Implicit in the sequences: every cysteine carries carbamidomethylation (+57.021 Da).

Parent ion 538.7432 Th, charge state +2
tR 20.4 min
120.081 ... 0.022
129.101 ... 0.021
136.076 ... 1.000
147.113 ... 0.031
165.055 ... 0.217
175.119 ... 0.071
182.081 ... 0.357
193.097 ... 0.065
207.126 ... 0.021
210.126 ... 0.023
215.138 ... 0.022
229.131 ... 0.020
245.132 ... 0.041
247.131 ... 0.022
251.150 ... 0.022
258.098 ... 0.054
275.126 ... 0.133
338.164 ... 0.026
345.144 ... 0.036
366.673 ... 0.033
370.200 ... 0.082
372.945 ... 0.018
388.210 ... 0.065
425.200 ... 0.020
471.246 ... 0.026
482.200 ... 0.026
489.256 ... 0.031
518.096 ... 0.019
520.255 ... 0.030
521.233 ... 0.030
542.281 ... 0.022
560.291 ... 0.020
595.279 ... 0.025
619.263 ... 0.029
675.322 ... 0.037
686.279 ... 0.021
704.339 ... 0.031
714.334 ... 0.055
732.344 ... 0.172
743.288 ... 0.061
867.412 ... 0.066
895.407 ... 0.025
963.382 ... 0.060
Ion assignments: 136.076 Imm-Y, 182.081 y1, 732.344 b7, 275.126 b2, 370.200 b3-H2O, 867.412 a8, 388.210 b3, 714.334 b7-H2O, 245.132 b4(2+), 675.322 b6, 345.144 y2, 366.673 b7(2+), 489.256 b4, 471.246 b4-H2O, 338.164 b6(2+), 895.407 b8, 542.281 b5-H2O, 251.150 int HI, 215.138 int IT, 247.131 a2, 560.291 b5
Likeliest peptide: HHITADGYY
Estimated probability: 99%
Calculated mass: 1075.4723 Da; Error: -0.4 ppm; Explained intensity: 71%; Bond coverage: 7 of 8; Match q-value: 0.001; Organism: Escherichia coli; Observed mass: 1075.472 Da; Cleavage: one end was not made by the enzyme

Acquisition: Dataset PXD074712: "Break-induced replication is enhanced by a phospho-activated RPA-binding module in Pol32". Species listed for the study: Escherichia coli and Saccharomyces cerevisiae. Sample details: material: recombinant Trx-Pol32 RBM (aa 248-264) fusion protein expressed in E. coli; treatment: in vitro kinase reaction with TAP-tagged Cdc5. Protein digestion was performed with trypsin. Acquisition: HCD on Orbitrap Exploris 480.